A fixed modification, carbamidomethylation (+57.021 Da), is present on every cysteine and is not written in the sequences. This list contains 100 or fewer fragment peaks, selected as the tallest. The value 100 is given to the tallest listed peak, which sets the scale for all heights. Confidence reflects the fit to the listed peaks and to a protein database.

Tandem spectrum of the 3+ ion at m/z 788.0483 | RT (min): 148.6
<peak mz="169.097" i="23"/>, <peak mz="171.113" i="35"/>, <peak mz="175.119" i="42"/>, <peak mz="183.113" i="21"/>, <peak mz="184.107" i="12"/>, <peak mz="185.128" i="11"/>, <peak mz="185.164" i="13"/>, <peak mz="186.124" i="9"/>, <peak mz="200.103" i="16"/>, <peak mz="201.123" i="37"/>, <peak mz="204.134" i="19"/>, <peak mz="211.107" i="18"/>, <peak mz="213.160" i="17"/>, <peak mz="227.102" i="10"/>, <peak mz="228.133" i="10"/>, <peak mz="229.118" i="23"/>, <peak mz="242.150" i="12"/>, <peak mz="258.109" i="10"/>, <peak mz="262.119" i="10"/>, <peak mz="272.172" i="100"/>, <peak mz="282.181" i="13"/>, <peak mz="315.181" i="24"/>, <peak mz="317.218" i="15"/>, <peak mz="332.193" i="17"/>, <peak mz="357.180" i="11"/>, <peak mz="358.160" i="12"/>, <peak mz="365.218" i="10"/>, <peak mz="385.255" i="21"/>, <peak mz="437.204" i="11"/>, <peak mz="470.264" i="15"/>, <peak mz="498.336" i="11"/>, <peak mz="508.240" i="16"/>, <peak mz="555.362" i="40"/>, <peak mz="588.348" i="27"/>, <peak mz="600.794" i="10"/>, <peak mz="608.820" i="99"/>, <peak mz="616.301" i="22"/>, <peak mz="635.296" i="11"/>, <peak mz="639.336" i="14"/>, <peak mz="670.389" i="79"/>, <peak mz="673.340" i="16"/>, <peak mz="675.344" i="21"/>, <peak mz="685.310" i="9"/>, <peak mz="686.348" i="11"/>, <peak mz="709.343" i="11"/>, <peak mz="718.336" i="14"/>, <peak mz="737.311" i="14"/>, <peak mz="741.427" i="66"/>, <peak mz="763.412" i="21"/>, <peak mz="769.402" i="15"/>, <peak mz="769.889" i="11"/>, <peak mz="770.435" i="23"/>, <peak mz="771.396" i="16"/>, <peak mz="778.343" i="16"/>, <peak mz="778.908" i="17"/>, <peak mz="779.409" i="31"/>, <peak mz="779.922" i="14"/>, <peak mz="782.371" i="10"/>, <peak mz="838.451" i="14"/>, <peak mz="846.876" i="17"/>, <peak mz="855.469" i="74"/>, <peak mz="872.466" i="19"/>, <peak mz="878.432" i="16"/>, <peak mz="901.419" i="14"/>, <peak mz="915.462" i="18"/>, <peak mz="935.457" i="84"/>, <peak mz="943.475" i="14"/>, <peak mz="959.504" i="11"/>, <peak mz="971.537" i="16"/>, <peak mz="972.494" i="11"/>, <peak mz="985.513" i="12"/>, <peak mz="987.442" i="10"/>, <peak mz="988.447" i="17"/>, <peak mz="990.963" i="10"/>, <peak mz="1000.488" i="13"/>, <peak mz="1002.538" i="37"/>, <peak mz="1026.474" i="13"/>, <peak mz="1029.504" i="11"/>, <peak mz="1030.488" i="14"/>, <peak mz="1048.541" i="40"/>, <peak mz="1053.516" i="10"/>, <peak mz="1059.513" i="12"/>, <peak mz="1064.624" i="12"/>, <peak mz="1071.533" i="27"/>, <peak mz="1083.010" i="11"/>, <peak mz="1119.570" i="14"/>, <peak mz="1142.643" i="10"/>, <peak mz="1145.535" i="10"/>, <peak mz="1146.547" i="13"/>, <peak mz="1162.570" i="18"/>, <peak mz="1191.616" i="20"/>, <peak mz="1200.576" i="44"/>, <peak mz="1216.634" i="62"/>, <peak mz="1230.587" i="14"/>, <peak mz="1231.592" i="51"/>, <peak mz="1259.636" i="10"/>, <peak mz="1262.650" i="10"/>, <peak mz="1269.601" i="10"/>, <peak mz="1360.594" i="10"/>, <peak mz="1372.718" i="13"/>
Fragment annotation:
y1 +R 175.119
y2 +P 272.172
y3 +I 385.255
y4 +L 498.336
y5 +G 555.362
y6 +N(+0.98) 670.389
y7 +A 741.427
y8 +N 855.469
y9 +F 1002.538
y10 +C 1162.570
b2 +VA 171.113
b4 +EG 357.180
b5 +L 470.264
b9 943.475
b10 +G 1000.488
b11 +A 1071.533
b12 +E 1200.576
b12^2+ 600.794
b13 +C 1360.594
b16^2+ +FNA 846.876
y9-NH3 985.513
y10-NH3 1145.535
b11-H2O 1053.516
a10 972.494
precursor-NH3^3+ 782.371
internal AEG 258.109
y10-NH3 iso1 1146.547
ID: VAEGLKTEDGAECFNAN(+0.98)GLIPR
Posterior probability: 0.99
Modifications: deamidation on N17
Chemical formula: C100H160N28O36S
Monoisotopic mass: 2361.1271 Da
Bond coverage: 16 of 21
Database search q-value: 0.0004
Observed mass: 2361.123 Da
Order not fixed by the main ion series: V1-A2, E3-G4, K6-D9

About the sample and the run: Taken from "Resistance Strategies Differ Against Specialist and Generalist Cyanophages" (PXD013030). The study examines how naturally resistant marine Synechococcus cyanobacteria resist infection by specialist and generalist cyanophages, and whether resistance acts outside the cell (blocking entry) or inside it (arrest during infection). Proteomics was run on cyanobacterial cultures infected with cyanophages, plus an uninfected culture. Sample details: organism: Synechococcus; treatment: cyanophage infection. Digestion protease: trypsin. MS2 spectra: HCD, acquired on Q Exactive.